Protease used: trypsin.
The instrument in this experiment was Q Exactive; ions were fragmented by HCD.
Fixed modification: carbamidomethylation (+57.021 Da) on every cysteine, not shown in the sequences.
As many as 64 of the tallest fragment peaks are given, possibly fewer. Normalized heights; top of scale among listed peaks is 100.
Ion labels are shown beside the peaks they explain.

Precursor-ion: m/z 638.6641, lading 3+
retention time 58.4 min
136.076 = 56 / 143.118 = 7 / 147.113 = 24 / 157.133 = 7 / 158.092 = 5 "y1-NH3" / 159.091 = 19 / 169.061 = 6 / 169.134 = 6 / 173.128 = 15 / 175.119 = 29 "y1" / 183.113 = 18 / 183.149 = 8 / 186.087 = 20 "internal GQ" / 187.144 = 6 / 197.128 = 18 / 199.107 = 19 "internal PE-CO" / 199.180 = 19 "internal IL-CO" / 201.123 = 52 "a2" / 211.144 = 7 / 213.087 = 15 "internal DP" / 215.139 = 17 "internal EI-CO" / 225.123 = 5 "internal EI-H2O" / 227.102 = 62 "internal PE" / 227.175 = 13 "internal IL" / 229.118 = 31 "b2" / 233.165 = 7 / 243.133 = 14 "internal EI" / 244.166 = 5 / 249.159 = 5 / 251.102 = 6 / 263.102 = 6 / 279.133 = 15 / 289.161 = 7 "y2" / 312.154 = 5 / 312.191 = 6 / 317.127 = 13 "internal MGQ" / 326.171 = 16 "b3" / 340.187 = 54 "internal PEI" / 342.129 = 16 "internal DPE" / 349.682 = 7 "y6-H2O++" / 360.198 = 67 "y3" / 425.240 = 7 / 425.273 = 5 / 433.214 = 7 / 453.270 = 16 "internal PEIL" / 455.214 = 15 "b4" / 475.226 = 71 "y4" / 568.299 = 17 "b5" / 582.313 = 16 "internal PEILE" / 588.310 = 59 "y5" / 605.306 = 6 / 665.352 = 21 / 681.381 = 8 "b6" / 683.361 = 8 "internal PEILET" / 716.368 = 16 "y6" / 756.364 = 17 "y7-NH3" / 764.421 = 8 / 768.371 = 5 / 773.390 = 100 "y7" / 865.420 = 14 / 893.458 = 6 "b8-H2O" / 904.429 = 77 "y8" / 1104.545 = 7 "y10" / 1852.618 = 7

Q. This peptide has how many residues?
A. It contains 17 residues.

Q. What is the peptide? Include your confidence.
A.
1. LDPEILETVMGQLDANR 0.99

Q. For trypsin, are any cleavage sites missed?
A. Count: 0.